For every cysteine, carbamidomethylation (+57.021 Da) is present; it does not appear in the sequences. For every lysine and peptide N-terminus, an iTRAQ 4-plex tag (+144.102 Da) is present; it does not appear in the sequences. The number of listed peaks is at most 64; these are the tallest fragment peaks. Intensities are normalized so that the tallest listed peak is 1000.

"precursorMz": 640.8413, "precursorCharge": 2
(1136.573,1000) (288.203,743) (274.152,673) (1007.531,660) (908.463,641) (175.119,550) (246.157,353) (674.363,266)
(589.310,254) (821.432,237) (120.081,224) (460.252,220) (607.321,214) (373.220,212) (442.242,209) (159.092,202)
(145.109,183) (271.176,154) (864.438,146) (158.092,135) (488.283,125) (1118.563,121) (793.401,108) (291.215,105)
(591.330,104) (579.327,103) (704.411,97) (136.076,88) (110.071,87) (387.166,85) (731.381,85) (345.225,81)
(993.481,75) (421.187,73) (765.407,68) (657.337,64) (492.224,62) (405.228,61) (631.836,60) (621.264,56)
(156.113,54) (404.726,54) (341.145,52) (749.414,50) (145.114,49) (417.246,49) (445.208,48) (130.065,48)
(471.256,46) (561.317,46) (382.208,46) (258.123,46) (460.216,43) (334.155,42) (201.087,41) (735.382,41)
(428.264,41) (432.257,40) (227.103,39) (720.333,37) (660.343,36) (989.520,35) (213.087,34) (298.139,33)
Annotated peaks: 120.081 Imm-F, 145.109 whole tag, 158.092 y1-NH3, 159.092 Imm-W, 175.119 y1, 201.087 internal AE, 246.157 a1, 258.123 internal WA, 271.176 y2-NH3, 274.152 b1, 288.203 y2, 334.155 internal FW, 345.225 a2, 373.220 b2, 387.166 internal WAE, 417.246 y3, 421.187 internal SFW, 432.257 a3, 442.242 b3-H2O, 460.252 b3, 471.256 y4-NH3, 488.283 y4, 492.224 internal SFWA, 579.327 a4, 589.310 b4-H2O, 607.321 b4, 631.836 prec-H2O 2+, 657.337 y5-NH3, 674.363 y5, 765.407 a5, 793.401 b5, 821.432 y6, 864.438 b6, 908.463 y7, 989.520 y8-H2O, 993.481 b7, 1007.531 y8
Plausible peptides:
  EVSFWAELR - firm, 99%
Modifications: only the fixed ones
Molecular formula: C57[13C]3H89N14[15N]O16
Precursor error: -0.2 ppm
Share of listed intensity explained: 75%
Backbone bonds with an ion: 8 of 8
Measured neutral mass: 1279.668 Da
Residues whose order the peaks leave open: none

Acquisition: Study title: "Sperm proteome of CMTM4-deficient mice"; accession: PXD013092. The sample comes from Mus musculus. Conditions of this sample: material: sperm; itraq mix: Cmtm4 knockout and wild type. For digestion, trypsin was used. Acquisition instrument: Q Exactive.